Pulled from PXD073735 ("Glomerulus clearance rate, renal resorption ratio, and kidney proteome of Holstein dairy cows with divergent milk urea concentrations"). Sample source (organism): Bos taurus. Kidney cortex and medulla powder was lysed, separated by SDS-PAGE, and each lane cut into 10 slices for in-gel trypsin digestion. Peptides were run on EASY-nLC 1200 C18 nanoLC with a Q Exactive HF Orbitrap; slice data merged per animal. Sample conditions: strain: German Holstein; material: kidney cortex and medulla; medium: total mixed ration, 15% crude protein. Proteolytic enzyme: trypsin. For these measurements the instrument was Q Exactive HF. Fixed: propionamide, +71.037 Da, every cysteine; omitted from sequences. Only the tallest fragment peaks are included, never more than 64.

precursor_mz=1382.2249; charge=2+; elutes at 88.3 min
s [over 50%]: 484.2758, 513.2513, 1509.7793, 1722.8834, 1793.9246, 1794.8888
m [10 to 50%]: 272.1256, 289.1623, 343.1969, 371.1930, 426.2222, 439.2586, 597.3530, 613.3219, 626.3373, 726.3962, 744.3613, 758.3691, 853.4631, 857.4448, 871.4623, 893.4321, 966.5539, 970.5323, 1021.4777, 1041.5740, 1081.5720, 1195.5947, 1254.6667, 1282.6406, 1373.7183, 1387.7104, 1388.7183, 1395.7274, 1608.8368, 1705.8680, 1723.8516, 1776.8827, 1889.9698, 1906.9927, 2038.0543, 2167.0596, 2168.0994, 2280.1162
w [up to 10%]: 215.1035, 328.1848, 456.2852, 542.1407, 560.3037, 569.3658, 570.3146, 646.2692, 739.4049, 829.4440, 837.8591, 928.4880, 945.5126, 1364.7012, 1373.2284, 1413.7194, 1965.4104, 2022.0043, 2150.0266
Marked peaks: y3 +GGR = 289.16, y4 +H = 426.22, y5 +S = 513.25, y6 +L = 626.34, y8 +NL = 853.46, y9 +L = 966.55, y10 +D = 1081.57, y11 +N = 1195.59, y12 +S = 1282.64, y13 +L = 1395.73, y14 +N = 1509.78, y15 +V = 1608.84, y16 +N = 1722.88, y17 +A = 1793.92, y18 +L = 1906.99, y19 +M = 2038.05, y20 +E = 2167.06, b3 +GVD = 272.13, b4 +V = 371.19, b5 +I = 484.28, b6 +I = 597.35, b7 +E = 726.40, b8 +M = 857.44, b9 +L = 970.53, b10 +A = 1041.57, b12 +NV = 1254.67, y16-NH3 = 1705.87, y17-NH3 = 1776.88, y18-NH3 = 1889.97, y18-NH3++ = 945.51, y20-NH3 = 2150.03, a4 = 343.20, a6 = 569.37, a8 = 829.44, p-H2O++ = 1373.23, p-NH3++ = 1373.72, int. VD = 215.10, int. DVI = 328.18
Best match: GVDVIIEMLANVNLSNDLNLLSHGGR
Chance of being right: 99%
PTMs: none
Chemical formula: C118H199N35O39S
Precursor error: -1.2 ppm
Share of listed intensity explained: 76%
Bond coverage: 20 of 25
Source protein: Zeta-crystallin (CRYZ, O97764)
Location: 217-242
Taxon: Bos taurus